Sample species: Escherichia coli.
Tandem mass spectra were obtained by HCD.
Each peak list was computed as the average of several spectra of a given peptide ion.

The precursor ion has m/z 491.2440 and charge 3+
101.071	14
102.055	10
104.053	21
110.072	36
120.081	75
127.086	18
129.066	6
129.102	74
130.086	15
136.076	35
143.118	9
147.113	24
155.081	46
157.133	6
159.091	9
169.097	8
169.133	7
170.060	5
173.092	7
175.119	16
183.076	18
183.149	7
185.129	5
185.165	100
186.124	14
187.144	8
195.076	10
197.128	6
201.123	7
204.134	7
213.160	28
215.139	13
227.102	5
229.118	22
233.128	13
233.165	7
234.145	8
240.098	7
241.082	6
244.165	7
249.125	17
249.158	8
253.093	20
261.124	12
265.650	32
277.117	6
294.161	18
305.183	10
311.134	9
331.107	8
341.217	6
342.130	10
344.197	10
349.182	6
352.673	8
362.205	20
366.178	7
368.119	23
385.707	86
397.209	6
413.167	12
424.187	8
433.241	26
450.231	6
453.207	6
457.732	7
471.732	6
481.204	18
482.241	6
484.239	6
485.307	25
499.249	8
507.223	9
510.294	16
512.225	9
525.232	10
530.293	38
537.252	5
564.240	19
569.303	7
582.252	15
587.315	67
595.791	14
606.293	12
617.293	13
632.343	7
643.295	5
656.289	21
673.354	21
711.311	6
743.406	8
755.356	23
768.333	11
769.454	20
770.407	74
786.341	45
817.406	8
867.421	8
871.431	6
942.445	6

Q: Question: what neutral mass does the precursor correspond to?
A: 1470.710 Da, where the mass equals 3 times (m/z − 1.00728).

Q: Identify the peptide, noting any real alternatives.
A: {"DHDITFGVGPAGTGK": "firm"}

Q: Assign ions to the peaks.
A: 110.072 -> H immonium, 120.081 -> F immonium, 129.102 -> y1-H2O, 130.086 -> y1-NH3, 147.113 -> y1, 173.092 -> y4-NH3(2+), 186.124 -> y2-H2O, 204.134 -> y2, 253.093 -> b2, 265.650 -> y6(2+), 294.161 -> y7(2+), 305.183 -> y3, 344.197 -> y4-H2O, 362.205 -> y4, 366.178 -> internal-HDI, 368.119 -> b3, 433.241 -> y5, 453.207 -> a4, 481.204 -> b4, 530.293 -> y6, 564.240 -> b5-H2O, 569.303 -> y7-H2O, 582.252 -> b5, 587.315 -> y7, 711.311 -> b6-H2O, 743.406 -> y9, 768.333 -> b7-H2O, 786.341 -> b7

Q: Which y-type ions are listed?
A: y1, y2, y3, y4, y5, y6, y7 and y9.